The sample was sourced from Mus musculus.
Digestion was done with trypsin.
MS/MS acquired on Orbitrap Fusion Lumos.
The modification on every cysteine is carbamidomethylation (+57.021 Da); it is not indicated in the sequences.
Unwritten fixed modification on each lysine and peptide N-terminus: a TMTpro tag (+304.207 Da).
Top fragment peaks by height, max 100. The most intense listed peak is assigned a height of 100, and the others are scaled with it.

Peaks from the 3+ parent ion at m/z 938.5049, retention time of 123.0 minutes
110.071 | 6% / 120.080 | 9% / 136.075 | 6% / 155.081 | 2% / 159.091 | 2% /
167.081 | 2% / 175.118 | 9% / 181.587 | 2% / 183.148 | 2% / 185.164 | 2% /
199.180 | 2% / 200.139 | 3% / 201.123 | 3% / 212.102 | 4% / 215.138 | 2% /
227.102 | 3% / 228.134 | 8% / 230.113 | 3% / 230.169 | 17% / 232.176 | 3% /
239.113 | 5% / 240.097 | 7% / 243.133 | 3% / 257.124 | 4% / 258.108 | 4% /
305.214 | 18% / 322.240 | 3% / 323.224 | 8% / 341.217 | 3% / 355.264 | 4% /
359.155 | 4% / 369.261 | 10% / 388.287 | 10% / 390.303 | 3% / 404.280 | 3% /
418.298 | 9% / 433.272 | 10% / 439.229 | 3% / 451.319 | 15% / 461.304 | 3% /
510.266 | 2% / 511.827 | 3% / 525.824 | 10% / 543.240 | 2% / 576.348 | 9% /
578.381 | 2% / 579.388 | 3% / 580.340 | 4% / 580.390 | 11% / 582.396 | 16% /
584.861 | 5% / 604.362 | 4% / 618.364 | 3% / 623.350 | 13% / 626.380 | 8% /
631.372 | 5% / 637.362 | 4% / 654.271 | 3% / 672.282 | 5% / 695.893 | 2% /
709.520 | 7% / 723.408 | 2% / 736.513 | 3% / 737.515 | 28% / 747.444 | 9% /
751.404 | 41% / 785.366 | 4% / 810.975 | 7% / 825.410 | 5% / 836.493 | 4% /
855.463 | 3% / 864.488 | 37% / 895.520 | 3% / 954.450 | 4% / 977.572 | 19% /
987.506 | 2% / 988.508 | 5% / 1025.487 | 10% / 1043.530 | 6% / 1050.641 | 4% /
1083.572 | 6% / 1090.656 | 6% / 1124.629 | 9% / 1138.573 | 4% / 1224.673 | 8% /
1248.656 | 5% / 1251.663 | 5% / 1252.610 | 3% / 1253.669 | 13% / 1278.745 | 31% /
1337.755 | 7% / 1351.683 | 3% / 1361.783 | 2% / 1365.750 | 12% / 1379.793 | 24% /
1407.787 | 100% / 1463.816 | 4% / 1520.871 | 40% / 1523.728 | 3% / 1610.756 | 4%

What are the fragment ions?
175.118 y1, 439.229 y3, 510.266 y4, 623.350 y5, 825.410 y7, 954.450 y8, 1025.487 y9, 1138.573 y10, 1252.610 y11, 1351.683 y12, 1523.728 y14, 1610.756 y15, 433.272 b1, 580.340 b2, 637.362 b3, 751.404 b4, 864.488 b5, 977.572 b6, 1090.656 b7, 723.408 a4, 836.493 a5, 341.217 NIL internal, 359.155 SGDV internal, 120.080 imm. F, 136.075 imm. Y, 305.214 tag ion

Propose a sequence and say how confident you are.
QFGNILILSGDVNLAESDLAYTR
ID confidence: confident

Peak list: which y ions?
y1, y3, y4, y5, y7, y8, y9, y10, y11, y12, y14 and y15.